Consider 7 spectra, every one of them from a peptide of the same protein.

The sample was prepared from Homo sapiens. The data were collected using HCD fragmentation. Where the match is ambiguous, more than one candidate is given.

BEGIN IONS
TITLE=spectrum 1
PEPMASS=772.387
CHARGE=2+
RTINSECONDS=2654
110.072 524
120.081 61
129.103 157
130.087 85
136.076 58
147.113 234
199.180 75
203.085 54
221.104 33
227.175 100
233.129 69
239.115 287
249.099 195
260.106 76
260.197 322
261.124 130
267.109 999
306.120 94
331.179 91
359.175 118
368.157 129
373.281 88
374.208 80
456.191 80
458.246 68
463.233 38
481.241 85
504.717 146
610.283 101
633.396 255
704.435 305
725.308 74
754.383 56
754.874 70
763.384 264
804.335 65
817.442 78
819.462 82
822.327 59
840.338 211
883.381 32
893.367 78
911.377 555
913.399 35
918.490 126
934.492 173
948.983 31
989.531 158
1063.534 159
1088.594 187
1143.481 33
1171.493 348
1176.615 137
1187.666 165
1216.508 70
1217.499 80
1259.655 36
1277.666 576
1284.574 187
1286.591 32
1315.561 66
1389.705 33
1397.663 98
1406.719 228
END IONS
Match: HETLEDDAPYILK
Conf.: 99%
Lower-ranked matches: -
Annotation: 110.072 (immonium H), 129.103 (y1-H2O), 130.087 (y1-NH3), 136.076 (immonium Y), 147.113 (y1), 199.180 (int. IL-CO), 227.175 (int. IL), 233.129 (int. PY-CO), 239.115 (a2), 249.099 (b2-H2O), 260.197 (y2), 261.124 (int. PY), 267.109 (b2), 368.157 (b3), 373.281 (y3), 374.208 (int. PYI), 456.191 (b8++), 463.233 (b4-H2O), 481.241 (b4), 504.717 (b9++), 610.283 (b5), 633.396 (y5), 704.435 (y6), 725.308 (b6), 763.384 (prec-H2O++), 819.462 (y7), 822.327 (b7-H2O), 840.338 (b7), 883.381 (a8), 893.367 (b8-H2O), 911.377 (b8), 934.492 (y8), 1063.534 (y9), 1171.493 (b10), 1176.615 (y10), 1259.655 (y11-H2O), 1277.666 (y11), 1284.574 (b11), 1397.663 (b12), 1406.719 (y12)

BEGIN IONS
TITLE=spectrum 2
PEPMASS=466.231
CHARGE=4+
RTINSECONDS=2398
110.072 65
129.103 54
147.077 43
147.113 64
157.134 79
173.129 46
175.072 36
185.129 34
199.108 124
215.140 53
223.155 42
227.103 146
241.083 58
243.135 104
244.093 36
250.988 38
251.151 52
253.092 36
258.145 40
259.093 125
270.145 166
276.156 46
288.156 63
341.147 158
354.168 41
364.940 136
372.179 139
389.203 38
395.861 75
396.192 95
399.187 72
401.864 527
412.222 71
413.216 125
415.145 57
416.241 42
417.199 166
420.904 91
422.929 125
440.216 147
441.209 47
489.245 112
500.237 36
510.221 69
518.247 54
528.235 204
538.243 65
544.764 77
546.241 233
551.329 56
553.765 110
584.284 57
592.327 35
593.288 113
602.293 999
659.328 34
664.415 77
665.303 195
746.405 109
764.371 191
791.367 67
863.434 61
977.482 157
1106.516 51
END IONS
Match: SSIEEIPENVVHDHEK
Conf.: 99%
Lower-ranked matches: -
Annotation: 110.072 (immonium H), 129.103 (y1-H2O), 147.077 (a2), 147.113 (y1), 175.072 (b2), 199.108 (int. PE-CO), 215.140 (int. IE-CO), 227.103 (int. PE), 241.083 (int. EE-H2O), 243.135 (int. IE), 244.093 (int. EN), 253.092 (int. HD), 258.145 (y2-H2O), 259.093 (int. EE), 270.145 (b3-H2O), 276.156 (y2), 288.156 (b3), 341.147 (int. PEN), 354.168 (int. IEE-H2O), 372.179 (int. IEE), 389.203 (a4), 396.192 (y3-NH3), 399.187 (b4-H2O), 401.864 (y10+++), 413.216 (y3), 417.199 (b4), 440.216 (int. PENV), 489.245 (y8++), 518.247 (a5), 544.764 (y9-H2O++), 546.241 (b5), 553.765 (y9++), 593.288 (y10-H2O++), 602.293 (y10++), 659.328 (b6), 665.303 (y5), 764.371 (y6), 863.434 (y7), 977.482 (y8), 1106.516 (y9)

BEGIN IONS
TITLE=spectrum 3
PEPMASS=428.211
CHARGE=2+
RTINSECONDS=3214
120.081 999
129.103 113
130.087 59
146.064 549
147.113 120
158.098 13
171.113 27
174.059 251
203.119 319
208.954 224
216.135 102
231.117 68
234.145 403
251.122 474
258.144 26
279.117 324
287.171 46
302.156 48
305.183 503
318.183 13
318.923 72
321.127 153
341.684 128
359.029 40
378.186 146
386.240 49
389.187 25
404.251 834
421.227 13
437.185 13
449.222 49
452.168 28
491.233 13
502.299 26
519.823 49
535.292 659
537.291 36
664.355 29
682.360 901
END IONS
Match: (ac)-MFMVASK
Conf.: 99%
Lower-ranked matches: -
Annotation: 120.081 (immonium F), 129.103 (y1-H2O), 130.087 (y1-NH3), 146.064 (a1), 147.113 (y1), 171.113 (int. VA), 174.059 (b1), 216.135 (y2-H2O), 231.117 (int. MV), 234.145 (y2), 251.122 (int. FM-CO), 258.144 (int. VAS), 279.117 (int. FM), 287.171 (y3-H2O), 302.156 (int. MVA), 305.183 (y3), 321.127 (b2), 341.684 (y6++), 378.186 (int. FMV), 386.240 (y4-H2O), 389.187 (int. MVAS), 404.251 (y4), 449.222 (int. FMVA), 452.168 (b3), 535.292 (y5), 664.355 (y6-H2O), 682.360 (y6)

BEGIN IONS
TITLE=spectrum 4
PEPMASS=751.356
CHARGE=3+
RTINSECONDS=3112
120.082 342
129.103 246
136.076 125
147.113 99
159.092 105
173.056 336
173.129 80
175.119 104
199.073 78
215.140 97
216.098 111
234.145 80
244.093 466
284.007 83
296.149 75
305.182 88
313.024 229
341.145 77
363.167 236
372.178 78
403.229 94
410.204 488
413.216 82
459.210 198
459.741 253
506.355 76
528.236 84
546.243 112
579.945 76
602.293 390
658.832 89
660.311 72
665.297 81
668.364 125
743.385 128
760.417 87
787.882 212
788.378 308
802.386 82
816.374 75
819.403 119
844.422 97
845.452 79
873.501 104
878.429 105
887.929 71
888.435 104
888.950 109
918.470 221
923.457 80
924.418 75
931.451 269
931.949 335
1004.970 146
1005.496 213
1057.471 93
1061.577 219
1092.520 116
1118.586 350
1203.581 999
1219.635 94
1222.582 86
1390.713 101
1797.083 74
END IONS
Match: N(deam)GAFSSIEEIPENVVHDHEK
Conf.: 99%
Lower-ranked matches: -
Annotation: 120.082 (immonium F), 129.103 (y1-H2O), 147.113 (y1), 173.056 (b2), 216.098 (a3), 244.093 (b3), 341.145 (int. PEN), 363.167 (int. GAFS), 372.178 (int. IEE), 413.216 (y3), 459.210 (int. SIEE), 528.236 (y4), 602.293 (y10++), 658.832 (y11++), 660.311 (b7-H2O), 665.297 (y5), 787.882 (y13++), 788.378 (y13++ isotope), 844.422 (y14++), 887.929 (y15++), 888.435 (y15++ isotope), 931.451 (y16++), 931.949 (y16++ isotope), 1004.970 (y17++), 1203.581 (y10)

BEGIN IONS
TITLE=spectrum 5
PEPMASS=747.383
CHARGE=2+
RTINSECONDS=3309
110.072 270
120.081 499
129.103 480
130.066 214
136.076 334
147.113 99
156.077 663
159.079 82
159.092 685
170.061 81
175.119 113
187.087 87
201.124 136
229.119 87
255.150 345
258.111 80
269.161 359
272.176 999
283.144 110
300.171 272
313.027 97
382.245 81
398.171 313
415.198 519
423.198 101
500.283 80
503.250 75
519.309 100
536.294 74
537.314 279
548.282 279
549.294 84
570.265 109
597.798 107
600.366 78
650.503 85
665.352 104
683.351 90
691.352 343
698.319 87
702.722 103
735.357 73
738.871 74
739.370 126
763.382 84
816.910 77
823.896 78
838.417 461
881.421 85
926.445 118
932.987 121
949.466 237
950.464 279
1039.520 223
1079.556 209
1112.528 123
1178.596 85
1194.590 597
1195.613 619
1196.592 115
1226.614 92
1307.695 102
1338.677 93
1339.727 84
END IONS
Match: WLDLQFGDHIIH
Conf.: 99%
Lower-ranked matches: -
Annotation: 110.072 (immonium H), 120.081 (immonium F), 156.077 (y1), 159.092 (immonium W), 201.124 (int. LD-CO), 229.119 (int. LD), 269.161 (y2), 272.176 (a2), 300.171 (b2), 382.245 (y3), 415.198 (b3), 423.198 (int. GDHI), 519.309 (y4), 597.798 (y10++), 691.352 (y6), 738.871 (prec-NH3++), 739.370 (prec-NH3++ isotope), 838.417 (y7), 949.466 (y8-NH3), 950.464 (y8-NH3 isotope), 1079.556 (y9), 1112.528 (b9), 1194.590 (y10), 1338.677 (b11)

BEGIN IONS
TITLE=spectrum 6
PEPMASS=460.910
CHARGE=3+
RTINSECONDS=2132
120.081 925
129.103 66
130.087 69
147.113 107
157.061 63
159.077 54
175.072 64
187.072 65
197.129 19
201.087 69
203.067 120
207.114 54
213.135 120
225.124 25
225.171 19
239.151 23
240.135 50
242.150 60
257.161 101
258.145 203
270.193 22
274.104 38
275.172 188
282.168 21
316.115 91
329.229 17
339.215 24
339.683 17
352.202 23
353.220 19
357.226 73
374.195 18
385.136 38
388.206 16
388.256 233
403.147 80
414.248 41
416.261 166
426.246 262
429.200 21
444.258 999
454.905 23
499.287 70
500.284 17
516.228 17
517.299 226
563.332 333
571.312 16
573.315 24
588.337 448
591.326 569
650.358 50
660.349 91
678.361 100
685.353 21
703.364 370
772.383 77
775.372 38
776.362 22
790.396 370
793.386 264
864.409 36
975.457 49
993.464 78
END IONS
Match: RLSSFSDAEIQK
Conf.: 99%
Lower-ranked matches: -
Annotation: 120.081 (immonium F), 129.103 (y1-H2O), 130.087 (y1-NH3), 147.113 (y1), 157.061 (int. SS-H2O), 159.077 (int. DA-CO), 175.072 (int. SS), 187.072 (int. DA), 201.087 (int. AE), 203.067 (int. SD), 242.150 (int. IQ), 257.161 (y2-H2O), 258.145 (y2-NH3), 270.193 (b2), 274.104 (int. SDA), 275.172 (y2), 316.115 (int. DAE), 329.229 (a3), 339.215 (b3-H2O), 339.683 (b6++), 357.226 (b3), 388.256 (y3), 403.147 (int. SDAE), 416.261 (a4), 426.246 (b4-H2O), 429.200 (int. DAEI), 444.258 (b4), 454.905 (prec-H2O+++), 499.287 (y4-H2O), 517.299 (y4), 563.332 (a5), 571.312 (y5-NH3), 573.315 (b5-H2O), 588.337 (y5), 591.326 (b5), 660.349 (b6-H2O), 678.361 (b6), 685.353 (y6-H2O), 703.364 (y6), 772.383 (y7-H2O), 775.372 (b7-H2O), 776.362 (b7-NH3), 790.396 (y7), 793.386 (b7), 975.457 (b9-H2O), 993.464 (b9)

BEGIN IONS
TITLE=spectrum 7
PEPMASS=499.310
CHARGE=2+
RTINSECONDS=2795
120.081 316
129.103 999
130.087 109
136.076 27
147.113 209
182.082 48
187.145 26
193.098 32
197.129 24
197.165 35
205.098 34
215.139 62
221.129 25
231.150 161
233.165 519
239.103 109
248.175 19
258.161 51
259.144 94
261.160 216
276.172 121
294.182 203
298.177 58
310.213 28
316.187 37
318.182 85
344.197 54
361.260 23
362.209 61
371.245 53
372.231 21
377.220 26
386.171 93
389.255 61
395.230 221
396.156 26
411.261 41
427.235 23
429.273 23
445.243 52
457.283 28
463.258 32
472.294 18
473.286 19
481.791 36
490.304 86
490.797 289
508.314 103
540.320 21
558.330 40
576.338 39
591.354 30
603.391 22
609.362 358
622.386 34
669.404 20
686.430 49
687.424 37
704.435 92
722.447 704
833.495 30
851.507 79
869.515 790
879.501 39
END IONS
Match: KFITLTFK
Conf.: 99%
Lower-ranked matches: -
Annotation: 120.081 (immonium F), 129.103 (y1-H2O), 130.087 (y1-NH3), 147.113 (y1), 187.145 (int. IT-CO), 197.129 (int. IT-H2O), 215.139 (int. IT), 233.165 (int. FI-CO), 248.175 (a2), 258.161 (b2-H2O), 259.144 (b2-NH3), 261.160 (int. FI), 276.172 (b2), 294.182 (y2), 298.177 (int. TLT-H2O), 316.187 (int. TLT), 344.197 (int. FIT-H2O), 361.260 (a3), 362.209 (int. FIT), 371.245 (b3-H2O), 372.231 (b3-NH3), 377.220 (y3-H2O), 389.255 (b3), 395.230 (y3), 429.273 (int. ITLT), 463.258 (int. TLTF), 472.294 (b4-H2O), 490.304 (b4), 490.797 (prec-NH3++), 508.314 (y4), 591.354 (y5-H2O), 603.391 (b5), 609.362 (y5), 686.430 (b6-H2O), 704.435 (b6), 722.447 (y6), 833.495 (b7-H2O), 851.507 (b7), 869.515 (y7)

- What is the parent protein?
  Carbohydrate sulfotransferase 10 (CHST10, O43529).

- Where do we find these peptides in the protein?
  MFMVASK (17-23), KFITLTFK (23-30), NGAFSSIEEIPENVVHDHEK (142-161), SSIEEIPENVVHDHEK (146-161), RLSSFSDAEIQK (166-177), WLDLQFGDHIIH (251-262), HETLEDDAPYILK (283-295).

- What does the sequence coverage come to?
  covered=71; length=356 residues; coverage=20%